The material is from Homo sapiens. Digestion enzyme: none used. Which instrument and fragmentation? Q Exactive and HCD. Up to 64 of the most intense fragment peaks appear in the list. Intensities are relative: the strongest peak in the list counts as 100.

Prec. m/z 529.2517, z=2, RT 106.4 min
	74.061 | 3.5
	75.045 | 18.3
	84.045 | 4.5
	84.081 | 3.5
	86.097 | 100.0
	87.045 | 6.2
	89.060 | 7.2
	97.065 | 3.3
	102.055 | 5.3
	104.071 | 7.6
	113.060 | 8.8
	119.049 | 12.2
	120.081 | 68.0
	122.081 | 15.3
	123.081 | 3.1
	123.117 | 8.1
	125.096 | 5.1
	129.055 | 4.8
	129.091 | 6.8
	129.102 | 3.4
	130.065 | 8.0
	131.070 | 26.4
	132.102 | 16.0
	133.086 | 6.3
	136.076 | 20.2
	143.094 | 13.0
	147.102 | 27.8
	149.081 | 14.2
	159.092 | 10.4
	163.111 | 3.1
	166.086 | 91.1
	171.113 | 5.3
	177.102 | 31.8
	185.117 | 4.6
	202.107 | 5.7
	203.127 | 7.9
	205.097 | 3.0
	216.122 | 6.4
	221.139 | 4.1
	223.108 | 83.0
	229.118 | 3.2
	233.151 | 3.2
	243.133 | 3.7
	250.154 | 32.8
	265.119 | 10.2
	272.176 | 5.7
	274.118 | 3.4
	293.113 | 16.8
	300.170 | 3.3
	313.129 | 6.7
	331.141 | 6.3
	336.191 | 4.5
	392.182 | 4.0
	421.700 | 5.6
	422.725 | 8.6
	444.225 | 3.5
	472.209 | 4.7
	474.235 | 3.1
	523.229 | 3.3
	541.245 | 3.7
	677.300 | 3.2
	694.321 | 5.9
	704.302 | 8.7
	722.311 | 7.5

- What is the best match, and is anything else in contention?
  YEVGSWIGF (confidence 0.99)

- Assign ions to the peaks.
  84.045 [immonium E-H2O] | 86.097 [immonium L/I] | 102.055 [immonium E] | 120.081 [immonium F] | 136.076 [immonium Y] | 159.092 [immonium W] | 166.086 [y1] | 171.113 [int. IG] | 205.097 [y2-H2O] | 223.108 [y2] | 229.118 [int. EV] | 265.119 [a2] | 272.176 [int. WI-CO] | 274.118 [int. SW] | 293.113 [b2] | 300.170 [int. WI] | 313.129 [int. GSW-H2O] | 331.141 [int. GSW] | 336.191 [y3] | 392.182 [b3] | 444.225 [int. GSWI] | 694.321 [a6] | 704.302 [b6-H2O] | 722.311 [b6]